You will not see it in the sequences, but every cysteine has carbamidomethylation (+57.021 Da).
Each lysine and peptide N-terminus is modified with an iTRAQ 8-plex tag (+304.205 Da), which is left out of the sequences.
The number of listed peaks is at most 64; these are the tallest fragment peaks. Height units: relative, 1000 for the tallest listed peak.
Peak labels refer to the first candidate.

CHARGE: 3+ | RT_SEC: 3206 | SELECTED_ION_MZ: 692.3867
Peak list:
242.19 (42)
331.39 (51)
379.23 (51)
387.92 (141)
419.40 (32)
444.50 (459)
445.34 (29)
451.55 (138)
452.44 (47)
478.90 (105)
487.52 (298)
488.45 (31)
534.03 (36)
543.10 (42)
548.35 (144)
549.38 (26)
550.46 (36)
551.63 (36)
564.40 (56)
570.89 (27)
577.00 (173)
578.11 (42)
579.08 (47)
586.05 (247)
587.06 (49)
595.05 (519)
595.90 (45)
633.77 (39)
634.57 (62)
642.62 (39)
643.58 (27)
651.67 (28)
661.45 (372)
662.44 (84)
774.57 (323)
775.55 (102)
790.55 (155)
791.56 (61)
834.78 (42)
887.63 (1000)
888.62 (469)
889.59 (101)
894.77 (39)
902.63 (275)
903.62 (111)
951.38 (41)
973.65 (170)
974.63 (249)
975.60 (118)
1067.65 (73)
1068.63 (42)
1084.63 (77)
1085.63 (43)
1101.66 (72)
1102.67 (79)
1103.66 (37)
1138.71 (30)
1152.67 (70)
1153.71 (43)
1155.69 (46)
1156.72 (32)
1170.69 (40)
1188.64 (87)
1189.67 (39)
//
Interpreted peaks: 564.40 -> y(4), 790.55 -> y(6), 887.63 -> y(7), 444.50 -> y(7)^2, 974.63 -> y(8), 1102.67 -> y(9), 651.67 -> y(11)^2, 419.40 -> b(1), 548.35 -> b(2), 661.45 -> b(3), 774.57 -> b(4), 387.92 -> b(4)^2, 902.63 -> b(5), 973.65 -> b(6), 1101.66 -> b(7), 1188.64 -> b(8), 595.05 -> b(8)^2, 478.90 -> y(8)-18^2, 1155.69 -> y(10)-18, 1170.69 -> b(8)-18, 586.05 -> b(8)-18^2, 487.52 -> b(6)^2 or y(8)^2, 549.38 -> b(2) M+1, 662.44 -> b(3) M+1, 775.55 -> b(4) M+1, 791.56 -> y(6) M+1, 888.62 -> y(7) M+1, 903.62 -> b(5) M+1, 975.60 -> y(8) M+1, 1103.66 -> y(9) M+1, 1189.67 -> b(8) M+1
Match: NELLQAQSPPELYLR, 99%
Precursor mass error: +0.8 ppm
Cleavages seen: 10 of 14
From protein: BAG family molecular chaperone regulator 5 (Bag5, Q5QJC9)
Measured neutral mass: 2074.138 Da
Residues the ladder does not order: P10-E11, L12-R15

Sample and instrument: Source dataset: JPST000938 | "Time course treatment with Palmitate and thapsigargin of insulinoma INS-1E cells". Biological source: Rattus rattus. Sample details: material: INS-1E insulinoma cells; strain: INS-1E. Digestion was done with trypsin. Which instrument and fragmentation? LTQ Orbitrap Velos and CID. MS2 resolution: low (0.5 m/z tolerance).